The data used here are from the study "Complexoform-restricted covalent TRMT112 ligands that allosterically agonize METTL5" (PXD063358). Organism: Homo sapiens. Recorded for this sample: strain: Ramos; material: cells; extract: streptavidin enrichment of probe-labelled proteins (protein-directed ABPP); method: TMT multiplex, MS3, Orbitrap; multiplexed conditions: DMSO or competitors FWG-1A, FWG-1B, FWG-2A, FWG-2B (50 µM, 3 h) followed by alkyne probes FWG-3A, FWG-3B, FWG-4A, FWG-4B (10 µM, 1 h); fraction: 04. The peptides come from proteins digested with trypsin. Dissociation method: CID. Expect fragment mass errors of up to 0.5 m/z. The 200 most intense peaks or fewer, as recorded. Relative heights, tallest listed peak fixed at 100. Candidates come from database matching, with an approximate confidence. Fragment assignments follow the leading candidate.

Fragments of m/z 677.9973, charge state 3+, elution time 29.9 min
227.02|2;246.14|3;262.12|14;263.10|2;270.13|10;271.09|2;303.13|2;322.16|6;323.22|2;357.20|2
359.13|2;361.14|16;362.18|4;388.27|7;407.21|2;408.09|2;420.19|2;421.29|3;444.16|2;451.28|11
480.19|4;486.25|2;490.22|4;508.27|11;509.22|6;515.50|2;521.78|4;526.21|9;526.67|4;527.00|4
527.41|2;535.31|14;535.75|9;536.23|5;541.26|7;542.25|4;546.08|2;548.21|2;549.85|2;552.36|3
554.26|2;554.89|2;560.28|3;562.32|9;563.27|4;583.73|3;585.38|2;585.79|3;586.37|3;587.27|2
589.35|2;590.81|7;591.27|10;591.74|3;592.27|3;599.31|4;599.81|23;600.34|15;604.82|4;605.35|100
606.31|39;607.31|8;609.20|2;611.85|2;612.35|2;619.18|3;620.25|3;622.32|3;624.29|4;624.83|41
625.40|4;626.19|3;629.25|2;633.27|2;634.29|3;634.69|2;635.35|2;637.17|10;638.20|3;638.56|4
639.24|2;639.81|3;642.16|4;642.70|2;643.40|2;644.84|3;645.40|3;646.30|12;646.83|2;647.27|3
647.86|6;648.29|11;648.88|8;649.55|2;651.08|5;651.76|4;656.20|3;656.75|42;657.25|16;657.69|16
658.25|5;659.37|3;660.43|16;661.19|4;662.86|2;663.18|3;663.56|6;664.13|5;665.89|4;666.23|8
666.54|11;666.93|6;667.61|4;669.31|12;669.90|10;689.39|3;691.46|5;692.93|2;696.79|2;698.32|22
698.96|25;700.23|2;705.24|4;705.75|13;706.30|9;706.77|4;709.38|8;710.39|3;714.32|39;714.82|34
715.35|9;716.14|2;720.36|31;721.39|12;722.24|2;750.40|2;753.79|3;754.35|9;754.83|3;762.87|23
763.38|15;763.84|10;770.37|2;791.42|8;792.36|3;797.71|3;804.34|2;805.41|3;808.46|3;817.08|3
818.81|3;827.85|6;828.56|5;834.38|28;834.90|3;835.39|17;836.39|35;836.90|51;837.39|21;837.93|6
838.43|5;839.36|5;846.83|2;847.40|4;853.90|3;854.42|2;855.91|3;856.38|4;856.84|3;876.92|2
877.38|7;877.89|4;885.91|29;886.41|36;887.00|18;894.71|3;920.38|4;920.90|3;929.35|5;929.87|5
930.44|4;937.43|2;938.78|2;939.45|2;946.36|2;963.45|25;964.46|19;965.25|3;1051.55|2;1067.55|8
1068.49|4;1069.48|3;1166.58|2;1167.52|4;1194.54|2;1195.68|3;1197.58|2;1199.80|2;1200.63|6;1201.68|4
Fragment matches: 605.35 is y5 | 836.90 is y11++ | 656.75 is b8++ | 714.32 is b9++ | 606.31 is y5 13C | 886.41 is y12++ | 720.36 is y6 | 834.38 is y7 | 963.45 is y8 | 599.81 is b7++ | 762.87 is y10++ or b10++ | 698.32 is y9++ | 964.46 is y8 13C | 361.14 is b3 | 535.31 is b6++ | 262.12 is b2 | 721.39 is y6 13C | 508.27 is y4 or b4 | 637.17 is b5 | 322.16 is y2 | 362.18 is b3 13C | 421.29 is y3 | 638.20 is b5 13C
Proposed sequence: TC[+57.0215]VFEK[+304.2071]ENDPSVM[+15.9949]R - very high, 99%
Cleavages seen: 9 of 13
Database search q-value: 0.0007
Source protein: Acetyl-CoA carboxylase 1 (ACACA, Q13085)
Protein positions: 742-755
Organism: Homo sapiens
Neutral mass: 2030.970 Da